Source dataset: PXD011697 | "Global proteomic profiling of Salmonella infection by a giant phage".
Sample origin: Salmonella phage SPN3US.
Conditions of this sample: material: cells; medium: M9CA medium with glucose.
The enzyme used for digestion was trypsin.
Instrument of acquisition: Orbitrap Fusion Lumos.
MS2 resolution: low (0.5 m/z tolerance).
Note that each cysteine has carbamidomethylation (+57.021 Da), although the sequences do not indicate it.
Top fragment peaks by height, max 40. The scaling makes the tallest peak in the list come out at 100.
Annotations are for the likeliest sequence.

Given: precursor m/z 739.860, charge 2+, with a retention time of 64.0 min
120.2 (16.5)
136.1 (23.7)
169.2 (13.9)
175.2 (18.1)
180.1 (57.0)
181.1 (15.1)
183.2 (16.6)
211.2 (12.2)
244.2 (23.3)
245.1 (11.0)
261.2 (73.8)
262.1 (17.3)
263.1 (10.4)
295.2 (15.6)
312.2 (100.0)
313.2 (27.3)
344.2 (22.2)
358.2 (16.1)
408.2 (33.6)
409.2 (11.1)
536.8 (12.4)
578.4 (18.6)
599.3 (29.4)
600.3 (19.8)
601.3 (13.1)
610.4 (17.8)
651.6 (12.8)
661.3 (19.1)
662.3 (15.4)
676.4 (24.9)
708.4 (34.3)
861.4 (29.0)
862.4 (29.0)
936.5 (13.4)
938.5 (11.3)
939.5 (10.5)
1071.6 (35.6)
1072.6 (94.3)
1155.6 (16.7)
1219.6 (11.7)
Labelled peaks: 175.2 y1, 312.2 y2, 661.3 y5, 861.4 y7, 1071.6 y9, 261.2 b2, 408.2 b3, 295.2 y2-NH3, 120.2 immonium F
Call: LM(ox)M(ox)PISLSFDHR 99%
Theoretical neutral mass: 1477.7058 Da | Share of listed intensity explained: 34%